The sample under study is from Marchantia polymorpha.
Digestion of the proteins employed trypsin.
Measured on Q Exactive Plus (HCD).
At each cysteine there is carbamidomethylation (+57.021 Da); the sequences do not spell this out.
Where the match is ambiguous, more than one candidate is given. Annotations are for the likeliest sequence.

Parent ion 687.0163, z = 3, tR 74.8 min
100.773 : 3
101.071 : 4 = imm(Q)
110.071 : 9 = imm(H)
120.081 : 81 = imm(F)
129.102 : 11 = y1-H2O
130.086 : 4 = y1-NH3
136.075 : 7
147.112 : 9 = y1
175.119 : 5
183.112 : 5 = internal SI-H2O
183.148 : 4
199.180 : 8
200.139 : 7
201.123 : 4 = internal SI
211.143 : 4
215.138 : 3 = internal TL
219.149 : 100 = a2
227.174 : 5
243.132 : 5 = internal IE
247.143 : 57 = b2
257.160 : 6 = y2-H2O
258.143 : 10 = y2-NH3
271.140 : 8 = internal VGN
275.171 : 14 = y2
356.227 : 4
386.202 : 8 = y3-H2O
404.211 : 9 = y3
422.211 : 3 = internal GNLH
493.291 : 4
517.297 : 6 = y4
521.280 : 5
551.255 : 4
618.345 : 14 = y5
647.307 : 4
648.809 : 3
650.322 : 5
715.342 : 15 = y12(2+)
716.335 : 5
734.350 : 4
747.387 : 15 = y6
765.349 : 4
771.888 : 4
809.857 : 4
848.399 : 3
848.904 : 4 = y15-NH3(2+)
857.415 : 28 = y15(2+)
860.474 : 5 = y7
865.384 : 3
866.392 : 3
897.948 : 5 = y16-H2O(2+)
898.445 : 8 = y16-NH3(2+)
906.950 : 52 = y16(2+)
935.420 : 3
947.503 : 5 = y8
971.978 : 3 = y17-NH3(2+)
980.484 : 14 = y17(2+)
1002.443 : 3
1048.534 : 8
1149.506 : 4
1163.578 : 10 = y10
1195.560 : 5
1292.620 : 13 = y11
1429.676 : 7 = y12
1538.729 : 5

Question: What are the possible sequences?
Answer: {"VFVGNLHEDTSIETLEQK": 0.99}

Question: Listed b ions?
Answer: b2.